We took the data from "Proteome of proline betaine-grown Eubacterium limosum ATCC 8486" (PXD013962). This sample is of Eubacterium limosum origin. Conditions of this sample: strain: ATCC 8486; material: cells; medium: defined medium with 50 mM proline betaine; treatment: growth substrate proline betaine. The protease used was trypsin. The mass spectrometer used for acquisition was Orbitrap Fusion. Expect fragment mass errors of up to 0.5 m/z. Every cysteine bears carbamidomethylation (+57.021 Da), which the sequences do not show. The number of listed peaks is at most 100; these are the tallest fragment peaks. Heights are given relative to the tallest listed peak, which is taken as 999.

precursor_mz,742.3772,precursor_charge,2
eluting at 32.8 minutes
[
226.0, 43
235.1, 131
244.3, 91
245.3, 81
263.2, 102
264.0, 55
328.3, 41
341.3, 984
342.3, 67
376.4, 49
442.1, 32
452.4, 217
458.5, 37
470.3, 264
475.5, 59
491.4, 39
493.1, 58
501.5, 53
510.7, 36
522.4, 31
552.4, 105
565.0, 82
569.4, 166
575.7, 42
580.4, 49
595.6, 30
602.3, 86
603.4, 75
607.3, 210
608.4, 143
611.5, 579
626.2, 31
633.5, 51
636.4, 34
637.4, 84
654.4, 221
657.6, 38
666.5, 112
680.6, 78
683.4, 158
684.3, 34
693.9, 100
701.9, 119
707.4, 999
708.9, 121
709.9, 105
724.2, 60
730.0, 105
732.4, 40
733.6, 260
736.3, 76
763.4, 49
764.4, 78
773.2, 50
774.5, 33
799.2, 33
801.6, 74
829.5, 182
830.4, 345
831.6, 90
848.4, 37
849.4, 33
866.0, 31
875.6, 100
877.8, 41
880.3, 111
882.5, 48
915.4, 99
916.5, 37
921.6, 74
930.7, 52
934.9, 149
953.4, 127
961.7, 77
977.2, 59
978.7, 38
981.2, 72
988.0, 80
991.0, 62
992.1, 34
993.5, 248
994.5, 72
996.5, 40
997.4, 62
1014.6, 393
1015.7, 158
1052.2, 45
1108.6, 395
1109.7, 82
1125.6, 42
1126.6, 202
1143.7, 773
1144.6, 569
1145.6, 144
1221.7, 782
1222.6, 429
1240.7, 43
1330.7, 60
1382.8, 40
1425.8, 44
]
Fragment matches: y2 +PK (244.3); y3 +P (341.3); y4 +E (470.3); y5 +V (569.4); y6 +N (683.4); y7 +F (830.4); y8 +Y (993.5); y9 +D (1108.6); y10 +L (1221.7); y10^2 (611.5); b2 +YV (263.2); b3 +L (376.4); b4 +D (491.4); b5 +Y (654.4); b6 +F (801.6); b7 +N (915.4); b8 +V (1014.6); b9 +E (1143.7); b10 +P (1240.7); y4-H2O (452.4); y5-NH3 (552.4); b5-H2O (636.4); b5-NH3 (637.4); b8-H2O (996.5); b9-H2O (1125.6); b9-NH3 (1126.6); a2 (235.1); p-H2O^2 (733.6); y6 iso1 (684.3); y7 iso1 (831.6); b7 iso1 (916.5); y8 iso1 (994.5); b8 iso1 (1015.7); y9 iso1 (1109.7); b9 iso1 (1144.6); y10 iso1 (1222.6)
Putative peptide: YVLDYFNVEPPK 0.99
Molecular formula: C72H102N14O20
Mass error: +0.2 ppm
Cleavages seen: 9 of 11
Stretches of unproven order: Y1-V2, P11-K12